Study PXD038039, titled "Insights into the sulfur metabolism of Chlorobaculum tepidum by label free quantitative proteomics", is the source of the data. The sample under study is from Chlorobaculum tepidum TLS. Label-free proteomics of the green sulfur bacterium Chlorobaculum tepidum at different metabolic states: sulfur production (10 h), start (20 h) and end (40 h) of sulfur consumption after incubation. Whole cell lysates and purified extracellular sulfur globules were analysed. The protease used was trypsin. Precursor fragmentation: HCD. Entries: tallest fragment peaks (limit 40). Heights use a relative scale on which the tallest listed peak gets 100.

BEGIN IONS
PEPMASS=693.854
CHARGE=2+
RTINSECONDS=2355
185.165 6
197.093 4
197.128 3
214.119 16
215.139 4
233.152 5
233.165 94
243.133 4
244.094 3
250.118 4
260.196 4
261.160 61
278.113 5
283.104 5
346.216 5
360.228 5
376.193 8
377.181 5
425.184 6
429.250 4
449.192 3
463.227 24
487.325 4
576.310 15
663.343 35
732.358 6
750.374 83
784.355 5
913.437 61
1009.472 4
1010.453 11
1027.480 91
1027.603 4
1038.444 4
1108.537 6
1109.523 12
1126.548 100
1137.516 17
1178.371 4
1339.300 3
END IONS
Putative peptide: FIVNYSSLSGSGR
Chance of being right: 99%
Other candidates: n/a
Mods: none
Formula: C61H95N17O20
Explained intensity: 87%
Bond coverage: 8 of 12
Taxon: Chlorobaculum tepidum
Measured neutral mass: 1385.693 Da
Order not fixed by the main ion series: F1-I2, G10-R13
Peak annotations: 214.119 is VN internal | 233.165 is a_2 | 250.118 is NY-CO internal | 261.160 is b_2 | 278.113 is NY internal | 360.228 is b_3 | 376.193 is y_4 | 377.181 is VNY internal | 463.227 is y_5 | 576.310 is y_6 | 663.343 is y_7 | 732.358 is y_8-H2O | 750.374 is y_8 | 913.437 is y_9 | 1009.472 is y_10-H2O | 1010.453 is y_10-NH3 | 1027.480 is y_10 | 1108.537 is y_11-H2O | 1109.523 is y_11-NH3 | 1126.548 is y_11